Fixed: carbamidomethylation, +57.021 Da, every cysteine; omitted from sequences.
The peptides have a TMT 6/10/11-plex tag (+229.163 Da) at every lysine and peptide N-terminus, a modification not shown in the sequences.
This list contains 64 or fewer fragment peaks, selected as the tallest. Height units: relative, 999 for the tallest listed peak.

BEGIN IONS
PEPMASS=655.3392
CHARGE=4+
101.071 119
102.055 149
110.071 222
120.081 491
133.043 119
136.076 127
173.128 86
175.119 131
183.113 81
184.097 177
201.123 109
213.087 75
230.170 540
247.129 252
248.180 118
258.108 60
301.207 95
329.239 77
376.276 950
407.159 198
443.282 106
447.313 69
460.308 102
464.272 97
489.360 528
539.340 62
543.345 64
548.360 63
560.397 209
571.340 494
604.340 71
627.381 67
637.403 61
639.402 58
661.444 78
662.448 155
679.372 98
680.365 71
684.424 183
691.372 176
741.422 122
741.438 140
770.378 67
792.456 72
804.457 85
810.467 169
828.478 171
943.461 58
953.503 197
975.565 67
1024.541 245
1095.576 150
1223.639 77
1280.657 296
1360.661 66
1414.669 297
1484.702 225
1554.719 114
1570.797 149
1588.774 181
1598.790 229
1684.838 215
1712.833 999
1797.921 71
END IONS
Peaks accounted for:
mz,ion
101.071,immonium Q
110.071,immonium H
120.081,immonium F
133.043,immonium C(cam)
175.119,y1+
230.170,whole tag
258.108,int. DAA
604.340,y5+
627.381,b3+
691.372,y6+
741.422,b4+
804.457,y7+
953.503,b6+
1024.541,b7+
1095.576,b8+
1223.639,b9+
1280.657,b10+
Interpretation: FLHNPDAAQGFVGCALSSTIQR
Confidence in the match: very high
Calculated monoisotopic mass: 2617.3274 Da | Share of listed intensity explained: 28% | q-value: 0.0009 | Protein: Methanethiol oxidase (SELENBP1, Q13228) | Taxon: Homo sapiens

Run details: Taxonomy: Homo sapiens. Biopsies lysed in 8 M urea, homogenized, reduced/alkylated, trypsin digested, TMT-11plex labelled and pooled; offline reverse-phase fractionation (discovery cohort); TiO2 phosphopeptide enrichment; Easy nLC 1200 nanoflow LC on Q Exactive HF-X, HCD; MaxQuant search. Experimental condition: material: esophageal biopsy; multiplexed: Barrett's esophagus, paired adjacent normal and non-Barrett's control biopsies. Proteins were cut into peptides with trypsin. Instrument used: Q Exactive HF-X. Processing: isotope clusters collapsed and converted to charge 1; other peaks left as measured.